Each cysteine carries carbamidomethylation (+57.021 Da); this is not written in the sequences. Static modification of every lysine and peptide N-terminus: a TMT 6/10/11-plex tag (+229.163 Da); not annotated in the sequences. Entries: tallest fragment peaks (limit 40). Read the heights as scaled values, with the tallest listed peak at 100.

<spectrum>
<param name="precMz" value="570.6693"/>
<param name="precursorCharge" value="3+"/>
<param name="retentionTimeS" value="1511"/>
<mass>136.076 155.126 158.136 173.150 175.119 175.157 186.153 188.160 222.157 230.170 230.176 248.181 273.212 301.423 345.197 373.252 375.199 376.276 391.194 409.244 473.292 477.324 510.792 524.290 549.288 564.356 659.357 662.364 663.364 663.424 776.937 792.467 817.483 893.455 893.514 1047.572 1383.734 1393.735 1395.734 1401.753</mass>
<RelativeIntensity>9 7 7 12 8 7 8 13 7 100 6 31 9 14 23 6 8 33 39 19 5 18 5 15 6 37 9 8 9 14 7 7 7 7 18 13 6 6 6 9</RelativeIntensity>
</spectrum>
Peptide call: DKDTEVSTK
Certainty: 99%
Also possible: none close
Theoretical neutral mass: 1708.9816 Da; Precursor mass error: +2.6 ppm; Explained intensity: 54%; Source protein: Reticulon-1 (Rtn1, Q8K0T0); Residues: 224-232; Measured neutral mass: 1708.986 Da
Fragment annotation:
ion	m/z
cleaved tag	230.170
y3	564.356
y1	376.276
b1	345.197
b3++	409.244
y2	477.324
y6	893.514
b5++	524.290
y4	663.424
b5	1047.572
b8-NH3++	659.357
y5	792.467
b3	817.483

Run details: Organism(s): Mus musculus. Conditions of this sample: run type: fraction series; material: hippocampus; time: 12 months of age; extract: RIPA-insoluble fraction (8 M urea, 2% SDS); tmt mix: wild type and N40K transgenic; fraction: 34. Proteolysis: trypsin. Instrument: Q Exactive HF; fragmentation: HCD.